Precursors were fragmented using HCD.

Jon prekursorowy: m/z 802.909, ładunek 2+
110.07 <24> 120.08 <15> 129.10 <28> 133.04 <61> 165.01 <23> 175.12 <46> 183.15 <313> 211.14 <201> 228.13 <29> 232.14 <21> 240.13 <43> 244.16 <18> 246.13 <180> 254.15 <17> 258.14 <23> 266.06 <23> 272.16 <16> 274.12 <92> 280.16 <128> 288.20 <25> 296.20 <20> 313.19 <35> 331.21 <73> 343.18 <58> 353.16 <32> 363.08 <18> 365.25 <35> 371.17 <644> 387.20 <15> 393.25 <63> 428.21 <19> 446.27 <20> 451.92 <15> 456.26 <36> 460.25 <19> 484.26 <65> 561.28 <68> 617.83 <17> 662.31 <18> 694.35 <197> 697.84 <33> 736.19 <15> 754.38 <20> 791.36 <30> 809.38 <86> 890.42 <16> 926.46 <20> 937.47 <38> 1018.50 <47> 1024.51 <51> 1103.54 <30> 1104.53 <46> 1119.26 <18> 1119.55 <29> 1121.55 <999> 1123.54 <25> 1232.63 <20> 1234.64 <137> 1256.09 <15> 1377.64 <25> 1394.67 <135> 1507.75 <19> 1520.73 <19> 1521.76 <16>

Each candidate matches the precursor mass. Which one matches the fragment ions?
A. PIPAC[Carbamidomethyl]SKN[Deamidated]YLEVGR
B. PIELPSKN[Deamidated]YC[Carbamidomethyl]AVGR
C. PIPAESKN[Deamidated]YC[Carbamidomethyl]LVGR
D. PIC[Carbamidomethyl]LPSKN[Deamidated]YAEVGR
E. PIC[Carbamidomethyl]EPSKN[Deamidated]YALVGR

D, namely PIC[Carbamidomethyl]LPSKN[Deamidated]YAEVGR. Per candidate, the matched b and y ions number 9 for A, 8 for B, 8 for C, 19 for D and 11 for E.

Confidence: 99%
Labelled peaks: 1121.55 is y10 | 371.17 is b3 | 183.15 is a2 | 211.14 is b2 | 694.35 is y6 | 246.13 is int IC[Carbamidomethyl]-CO | 1234.64 is y11 | 1394.67 is y12 | 274.12 is int IC[Carbamidomethyl] | 809.38 is y7 | 331.21 is y3 | 561.28 is y10++ | 484.26 is b4 | 133.04 is immonium C(cam) | 343.18 is a3 | 1024.51 is y9 | 175.12 is y1 | 1104.53 is y10-NH3 | 937.47 is y8 | 456.26 is a4 | 313.19 is int PSK | 697.84 is y12++ | 353.16 is b3-H2O | 1103.54 is y10-H2O | 1377.64 is y12-NH3 | 232.14 is y2 | 754.38 is y13++ | 460.25 is y4 | 428.21 is int PSKN[Deamidated] | 1507.75 is y13 | 662.31 is int PSKN[Deamidated]YA | 617.83 is y11++ | 387.20 is int IC[Carbamidomethyl]L